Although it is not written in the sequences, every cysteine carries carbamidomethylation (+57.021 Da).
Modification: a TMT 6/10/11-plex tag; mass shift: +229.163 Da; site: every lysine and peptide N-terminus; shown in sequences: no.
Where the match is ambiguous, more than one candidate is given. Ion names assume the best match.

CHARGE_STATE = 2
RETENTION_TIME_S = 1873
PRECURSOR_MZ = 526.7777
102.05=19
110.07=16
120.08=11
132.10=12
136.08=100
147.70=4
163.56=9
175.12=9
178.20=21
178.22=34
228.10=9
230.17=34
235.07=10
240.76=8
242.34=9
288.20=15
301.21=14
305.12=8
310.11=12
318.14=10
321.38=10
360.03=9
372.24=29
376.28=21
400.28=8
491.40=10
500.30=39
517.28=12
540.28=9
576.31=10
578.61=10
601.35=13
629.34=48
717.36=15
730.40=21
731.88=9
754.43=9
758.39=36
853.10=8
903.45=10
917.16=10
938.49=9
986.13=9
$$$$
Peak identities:
102.05	imm E
132.10	y1
136.08	imm Y
230.17	whole tag
301.21	b1
372.24	b2
500.30	b3
601.35	a4
629.34	b4
730.40	a5
758.39	b5
903.45	b6-H2O
Plausible peptides:
1) AAQEEYI 0.98
Modifications: only the fixed ones | Molecular formula: C44[13C]4H74N9[15N]O16 | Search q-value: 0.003 | Observed mass: 1051.541 Da | Order taken from the database: none

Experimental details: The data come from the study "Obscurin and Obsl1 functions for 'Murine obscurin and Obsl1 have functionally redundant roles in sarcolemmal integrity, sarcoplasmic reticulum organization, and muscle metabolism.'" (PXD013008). Taxon: Mus musculus. The sample: run type: fraction series; material: tibialis anterior muscle. Cleavage enzyme: trypsin. Fragmentation: HCD; instrument: LTQ Orbitrap Elite.